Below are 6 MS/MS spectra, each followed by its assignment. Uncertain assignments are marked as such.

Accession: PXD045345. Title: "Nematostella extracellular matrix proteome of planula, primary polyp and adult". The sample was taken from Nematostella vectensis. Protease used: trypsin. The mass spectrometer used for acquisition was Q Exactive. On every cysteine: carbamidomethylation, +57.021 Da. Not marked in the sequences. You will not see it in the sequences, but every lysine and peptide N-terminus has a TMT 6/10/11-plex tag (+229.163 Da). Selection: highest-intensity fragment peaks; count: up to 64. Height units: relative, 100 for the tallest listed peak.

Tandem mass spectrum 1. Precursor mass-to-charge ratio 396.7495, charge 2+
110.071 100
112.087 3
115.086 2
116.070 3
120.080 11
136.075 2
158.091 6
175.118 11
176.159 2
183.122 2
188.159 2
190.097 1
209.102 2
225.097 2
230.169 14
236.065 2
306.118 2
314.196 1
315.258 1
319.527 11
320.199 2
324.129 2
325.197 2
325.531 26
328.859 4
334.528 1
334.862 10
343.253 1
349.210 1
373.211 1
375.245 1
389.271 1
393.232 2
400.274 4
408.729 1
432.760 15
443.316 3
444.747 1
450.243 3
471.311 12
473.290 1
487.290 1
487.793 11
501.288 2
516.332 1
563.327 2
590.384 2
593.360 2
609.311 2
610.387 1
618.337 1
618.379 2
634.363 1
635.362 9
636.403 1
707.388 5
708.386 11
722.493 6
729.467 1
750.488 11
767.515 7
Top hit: not identified

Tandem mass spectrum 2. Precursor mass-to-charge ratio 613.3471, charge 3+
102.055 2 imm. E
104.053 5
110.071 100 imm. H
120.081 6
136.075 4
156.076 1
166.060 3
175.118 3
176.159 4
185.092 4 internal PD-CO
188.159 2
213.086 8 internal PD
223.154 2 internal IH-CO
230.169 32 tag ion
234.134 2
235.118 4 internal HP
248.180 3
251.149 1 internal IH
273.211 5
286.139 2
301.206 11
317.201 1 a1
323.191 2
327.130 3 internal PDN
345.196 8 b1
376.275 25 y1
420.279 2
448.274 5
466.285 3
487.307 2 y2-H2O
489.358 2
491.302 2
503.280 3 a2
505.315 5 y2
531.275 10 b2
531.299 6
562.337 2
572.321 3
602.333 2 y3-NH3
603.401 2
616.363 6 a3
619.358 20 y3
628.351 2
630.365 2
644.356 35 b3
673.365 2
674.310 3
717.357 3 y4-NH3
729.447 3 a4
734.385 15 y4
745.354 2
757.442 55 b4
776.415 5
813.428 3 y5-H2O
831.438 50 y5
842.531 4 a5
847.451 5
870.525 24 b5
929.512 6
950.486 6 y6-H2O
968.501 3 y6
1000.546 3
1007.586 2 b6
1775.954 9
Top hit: DWILIHPDNEK
Confidence: confident
Monoisotopic mass: 1837.0140 Da

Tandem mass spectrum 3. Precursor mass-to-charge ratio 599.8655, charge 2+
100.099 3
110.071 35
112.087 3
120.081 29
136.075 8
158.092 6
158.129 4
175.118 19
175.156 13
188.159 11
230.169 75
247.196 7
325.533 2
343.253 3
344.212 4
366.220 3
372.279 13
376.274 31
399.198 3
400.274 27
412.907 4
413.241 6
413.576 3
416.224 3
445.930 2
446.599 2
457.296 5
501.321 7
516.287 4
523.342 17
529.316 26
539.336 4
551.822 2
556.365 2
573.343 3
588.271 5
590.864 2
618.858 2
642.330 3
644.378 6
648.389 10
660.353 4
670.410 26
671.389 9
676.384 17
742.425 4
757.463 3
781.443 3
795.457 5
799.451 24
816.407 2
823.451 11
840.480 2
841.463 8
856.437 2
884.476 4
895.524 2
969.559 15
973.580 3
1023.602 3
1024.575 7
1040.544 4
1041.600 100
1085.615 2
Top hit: unassigned

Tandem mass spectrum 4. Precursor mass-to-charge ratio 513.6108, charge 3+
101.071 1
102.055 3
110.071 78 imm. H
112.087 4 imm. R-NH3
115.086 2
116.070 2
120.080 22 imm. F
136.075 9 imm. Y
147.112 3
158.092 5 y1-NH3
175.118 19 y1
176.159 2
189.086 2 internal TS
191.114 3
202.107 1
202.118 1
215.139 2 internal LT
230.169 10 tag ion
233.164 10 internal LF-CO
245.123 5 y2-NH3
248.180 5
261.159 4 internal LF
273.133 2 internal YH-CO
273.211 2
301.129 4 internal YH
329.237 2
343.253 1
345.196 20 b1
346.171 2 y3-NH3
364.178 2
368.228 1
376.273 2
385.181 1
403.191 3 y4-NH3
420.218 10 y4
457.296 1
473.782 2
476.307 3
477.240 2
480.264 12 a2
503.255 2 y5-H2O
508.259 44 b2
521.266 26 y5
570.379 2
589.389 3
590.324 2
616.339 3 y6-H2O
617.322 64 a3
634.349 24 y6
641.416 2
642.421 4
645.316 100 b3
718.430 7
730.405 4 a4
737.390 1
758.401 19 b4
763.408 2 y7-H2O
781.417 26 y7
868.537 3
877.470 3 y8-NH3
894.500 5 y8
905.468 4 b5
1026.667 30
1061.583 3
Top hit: DYHLFLTGTSR
Confidence: confident
Monoisotopic mass: 1537.8092 Da

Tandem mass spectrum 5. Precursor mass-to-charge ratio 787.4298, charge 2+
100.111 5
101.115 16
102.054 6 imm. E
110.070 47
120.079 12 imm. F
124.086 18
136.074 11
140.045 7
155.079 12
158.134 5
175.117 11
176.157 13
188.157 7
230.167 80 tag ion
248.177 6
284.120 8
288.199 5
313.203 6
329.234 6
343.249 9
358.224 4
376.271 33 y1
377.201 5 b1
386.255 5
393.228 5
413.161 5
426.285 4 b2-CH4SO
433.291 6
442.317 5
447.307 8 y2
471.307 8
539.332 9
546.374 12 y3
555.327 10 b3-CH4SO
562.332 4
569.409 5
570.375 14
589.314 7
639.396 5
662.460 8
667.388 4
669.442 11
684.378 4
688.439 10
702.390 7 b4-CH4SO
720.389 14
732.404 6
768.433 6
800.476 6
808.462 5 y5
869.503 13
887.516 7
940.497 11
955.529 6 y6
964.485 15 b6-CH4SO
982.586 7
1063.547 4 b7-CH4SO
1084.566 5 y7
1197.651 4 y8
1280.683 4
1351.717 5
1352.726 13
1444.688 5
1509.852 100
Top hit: M(+15.99)LEFFDVAK
Confidence: probable
Monoisotopic mass: 1572.8627 Da

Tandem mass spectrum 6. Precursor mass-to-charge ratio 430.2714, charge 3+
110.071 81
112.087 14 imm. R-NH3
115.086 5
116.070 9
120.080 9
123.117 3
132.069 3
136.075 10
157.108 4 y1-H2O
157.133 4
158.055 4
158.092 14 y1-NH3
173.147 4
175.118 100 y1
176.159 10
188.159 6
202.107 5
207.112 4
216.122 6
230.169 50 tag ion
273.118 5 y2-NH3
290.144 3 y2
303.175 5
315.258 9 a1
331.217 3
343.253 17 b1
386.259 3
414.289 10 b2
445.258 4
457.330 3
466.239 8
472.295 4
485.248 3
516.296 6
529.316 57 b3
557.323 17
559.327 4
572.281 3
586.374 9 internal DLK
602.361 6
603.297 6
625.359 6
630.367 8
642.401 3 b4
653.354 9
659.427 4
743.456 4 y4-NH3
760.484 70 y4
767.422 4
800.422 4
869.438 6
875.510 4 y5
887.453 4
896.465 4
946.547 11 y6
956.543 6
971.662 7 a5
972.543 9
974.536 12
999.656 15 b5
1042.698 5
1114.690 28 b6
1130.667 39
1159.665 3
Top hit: LADLKDR
Confidence: probable
Monoisotopic mass: 1287.7916 Da